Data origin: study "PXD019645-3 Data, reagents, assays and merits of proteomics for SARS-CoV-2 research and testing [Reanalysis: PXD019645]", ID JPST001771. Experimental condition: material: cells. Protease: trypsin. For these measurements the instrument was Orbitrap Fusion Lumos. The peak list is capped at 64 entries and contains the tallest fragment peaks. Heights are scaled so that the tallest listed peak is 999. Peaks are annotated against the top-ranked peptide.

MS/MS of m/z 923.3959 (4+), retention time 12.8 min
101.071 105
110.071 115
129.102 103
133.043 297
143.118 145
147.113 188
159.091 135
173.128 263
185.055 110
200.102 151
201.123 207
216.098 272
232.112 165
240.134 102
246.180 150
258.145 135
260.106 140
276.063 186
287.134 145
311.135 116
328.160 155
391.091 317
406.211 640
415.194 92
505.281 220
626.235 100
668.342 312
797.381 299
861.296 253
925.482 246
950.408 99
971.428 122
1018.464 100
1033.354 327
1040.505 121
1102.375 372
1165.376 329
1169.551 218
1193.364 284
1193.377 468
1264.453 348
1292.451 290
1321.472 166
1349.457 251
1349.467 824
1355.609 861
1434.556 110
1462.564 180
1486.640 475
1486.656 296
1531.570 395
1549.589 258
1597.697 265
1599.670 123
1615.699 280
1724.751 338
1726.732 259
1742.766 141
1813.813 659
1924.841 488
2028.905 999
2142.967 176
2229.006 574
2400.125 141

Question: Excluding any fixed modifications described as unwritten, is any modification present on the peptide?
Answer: Yes. Present: carbamidomethylation on C1, carbamidomethylation on C9 and carbamidomethylation on C29.

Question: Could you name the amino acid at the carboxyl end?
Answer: The residue is lysine (K).

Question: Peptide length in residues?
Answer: 31 residues long.

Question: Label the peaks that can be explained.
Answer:
147.11 → y1+ +K
246.18 → y2+ +V
406.21 → y3+ +C[Carbamidomethyl]
505.28 → y4+ +V
668.34 → y5+ +Y
797.38 → y6+ +E
925.48 → y7+ +K
1040.51 → y8+ +D
1169.55 → y9+ +E
1355.61 → y11+ +GE
1486.66 → y12+ +M
1742.77 → y14+ +QQ
1813.81 → y15+ +A
971.43 → y16++ +Q
2028.91 → y17+ +S
2229.01 → y19+ +SL
276.06 → b2+ +C[Carbamidomethyl]D
391.09 → b3+ +D
861.30 → b6+ +WFH
1033.35 → b8+ +GD
1193.38 → b9+ +C[Carbamidomethyl]
1292.45 → b10+ +V
1349.47 → b11+ +G
1462.56 → b12+ +L
1549.59 → b13+ +S
129.10 → y1-H2O+
1597.70 → y13-NH3+
1724.75 → y14-H2O+
1924.84 → y16-NH3+
1531.57 → b13-H2O+
133.04 → a1+
1165.38 → a9+
1264.45 → a10+
1321.47 → a11+
1434.56 → a12+
173.13 → internal LS-CO
200.10 → internal QA
201.12 → internal LS
216.10 → internal SQ
232.11 → internal C[Carbamidomethyl]V-CO
240.13 → internal KE-H2O
258.15 → internal KE
260.11 → internal C[Carbamidomethyl]V
287.13 → internal SQA
328.16 → internal QAQ
415.19 → internal SQAQ
101.07 → imm Q
110.07 → imm H
159.09 → imm W

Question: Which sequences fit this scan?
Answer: C[Carbamidomethyl]DDWFHGDC[Carbamidomethyl]VGLSLSQAQQMGEEDKEYVC[Carbamidomethyl]VK (prob. 0.99)

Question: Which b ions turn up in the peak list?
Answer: b2, b3, b6, b8, b9, b10, b11, b12 and b13.

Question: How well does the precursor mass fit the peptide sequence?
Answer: The theoretical value, m/z 923.3956, yields a relative error of +0.4 ppm.

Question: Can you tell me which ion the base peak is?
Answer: At m/z 2028.905 the ion is y17+, which denotes the last 17 residues (SQAQQMGEEDKEYVCVK), charge 1+.